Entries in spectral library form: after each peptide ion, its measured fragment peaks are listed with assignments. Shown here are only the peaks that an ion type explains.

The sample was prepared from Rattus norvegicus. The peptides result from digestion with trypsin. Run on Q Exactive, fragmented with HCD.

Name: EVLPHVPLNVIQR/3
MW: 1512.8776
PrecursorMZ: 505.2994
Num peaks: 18
175.119 50 y_1
201.123 47 a_2
229.118 13 b_2
286.150 17 y_2-NH3
303.177 41 y_2
348.201 9 int LPH
416.260 80 y_3
515.330 44 y_4
558.302 42 b_5-H2O
612.346 11 y_5-NH3
629.373 89 y_5
657.371 75 b_6-H2O
742.456 10 y_6
822.484 22 y_7-NH3
839.508 100 y_7
867.502 17 b_8-H2O
938.574 15 y_8
981.548 17 b_9-H2O
Estimated confidence: high

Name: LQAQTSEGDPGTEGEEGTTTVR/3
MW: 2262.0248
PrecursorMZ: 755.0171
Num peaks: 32
155.081 9 int PG
175.118 30 y_1
187.069 7 int EG
200.103 6 int QA
213.086 6 int DP
225.122 10 b_2-NH3
238.117 13 int PGT-H2O
242.149 48 b_2
256.128 12 int PGT
274.185 5 y_2
313.185 23 b_3
327.130 6 int GDPG
375.233 8 y_3
385.171 12 int PGTE
441.244 9 b_4
476.279 8 y_4
542.287 8 b_5
634.348 100 y_6
658.307 26 y_13-H2O^2+
658.809 33 y_13-H2O^2+ M+1
667.315 50 y_13^2+
763.392 61 y_7
892.424 12 y_8
912.392 7 b_9-H2O
930.412 32 b_9
949.455 92 y_9
1060.485 12 y_10-H2O
1078.506 54 y_10
1236.560 10 y_12
1315.599 11 y_13-H2O
1316.598 23 y_13-NH3
1333.620 12 y_13
Estimated confidence: high